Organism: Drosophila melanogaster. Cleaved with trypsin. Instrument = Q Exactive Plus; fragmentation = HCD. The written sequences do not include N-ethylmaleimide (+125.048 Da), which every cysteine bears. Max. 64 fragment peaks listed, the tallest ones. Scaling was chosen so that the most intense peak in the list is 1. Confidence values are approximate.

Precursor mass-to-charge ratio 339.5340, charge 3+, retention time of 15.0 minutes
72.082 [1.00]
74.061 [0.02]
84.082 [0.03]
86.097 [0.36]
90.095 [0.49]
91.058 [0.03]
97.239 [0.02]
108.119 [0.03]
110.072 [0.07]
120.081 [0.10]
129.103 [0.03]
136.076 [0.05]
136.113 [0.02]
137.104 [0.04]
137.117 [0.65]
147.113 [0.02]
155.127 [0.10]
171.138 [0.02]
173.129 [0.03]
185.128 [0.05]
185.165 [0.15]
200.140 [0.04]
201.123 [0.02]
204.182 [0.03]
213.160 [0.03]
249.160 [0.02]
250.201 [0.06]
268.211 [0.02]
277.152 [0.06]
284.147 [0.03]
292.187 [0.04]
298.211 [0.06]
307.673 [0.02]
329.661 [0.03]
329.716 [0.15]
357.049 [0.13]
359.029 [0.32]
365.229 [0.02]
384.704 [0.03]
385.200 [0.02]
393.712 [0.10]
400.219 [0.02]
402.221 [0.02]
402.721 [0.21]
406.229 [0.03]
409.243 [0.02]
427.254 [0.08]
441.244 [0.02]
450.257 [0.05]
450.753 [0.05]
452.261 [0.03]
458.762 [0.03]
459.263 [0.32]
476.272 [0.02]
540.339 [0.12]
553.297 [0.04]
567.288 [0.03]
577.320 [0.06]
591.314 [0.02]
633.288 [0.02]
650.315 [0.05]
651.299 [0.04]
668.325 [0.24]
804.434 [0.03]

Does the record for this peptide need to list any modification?
Yes, this peptide carries a heavy SILAC label on K3 and a heavy SILAC label on K8.

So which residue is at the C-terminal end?
Lysine (K)

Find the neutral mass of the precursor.
Taking the proton mass 1.00728 off the m/z and then multiplying by 3 gives 1015.580 Da.

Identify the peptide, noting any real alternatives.
VLK[Label:13C(6)15N(2)]DFNHK[Label:13C(6)15N(2)], probability 99%

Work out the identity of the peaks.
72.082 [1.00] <imm V>
74.061 [0.02] <?>
84.082 [0.03] <?>
86.097 [0.36] <imm L/I>
90.095 [0.49] <?>
91.058 [0.03] <?>
97.239 [0.02] <?>
108.119 [0.03] <?>
110.072 [0.07] <imm H>
120.081 [0.10] <imm F>
129.103 [0.03] <?>
136.076 [0.05] <?>
136.113 [0.02] <?>
137.104 [0.04] <?>
137.117 [0.65] <y1-18>
147.113 [0.02] <?>
155.127 [0.10] <y1>
171.138 [0.02] <?>
173.129 [0.03] <?>
185.128 [0.05] <?>
185.165 [0.15] <a2>
200.140 [0.04] <?>
201.123 [0.02] <?>
204.182 [0.03] <?>
213.160 [0.03] <b2>
249.160 [0.02] <?>
250.201 [0.06] <int(LK[Label:13C(6)15N(2)])>
268.211 [0.02] <?>
277.152 [0.06] <y4^2>
284.147 [0.03] <?>
292.187 [0.04] <y2>
298.211 [0.06] <?>
307.673 [0.02] <?>
329.661 [0.03] <?>
329.716 [0.15] <?>
357.049 [0.13] <?>
359.029 [0.32] <?>
365.229 [0.02] <int(LK[Label:13C(6)15N(2)]D)>
384.704 [0.03] <?>
385.200 [0.02] <?>
393.712 [0.10] <y6-18^2>
400.219 [0.02] <?>
402.221 [0.02] <?>
402.721 [0.21] <y6^2>
406.229 [0.03] <y3>
409.243 [0.02] <?>
427.254 [0.08] <?>
441.244 [0.02] <?>
450.257 [0.05] <y7-18^2>
450.753 [0.05] <y7-17^2>
452.261 [0.03] <?>
458.762 [0.03] <?>
459.263 [0.32] <y7^2>
476.272 [0.02] <?>
540.339 [0.12] <?>
553.297 [0.04] <y4>
567.288 [0.03] <?>
577.320 [0.06] <?>
591.314 [0.02] <?>
633.288 [0.02] <?>
650.315 [0.05] <y5-18>
651.299 [0.04] <y5-17>
668.325 [0.24] <y5>
804.434 [0.03] <y6>

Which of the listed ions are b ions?
b2.

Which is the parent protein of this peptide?
non-specific serine/threonine protein kinase (Pak3, A0A0B4KGS4), residues 341 to 348.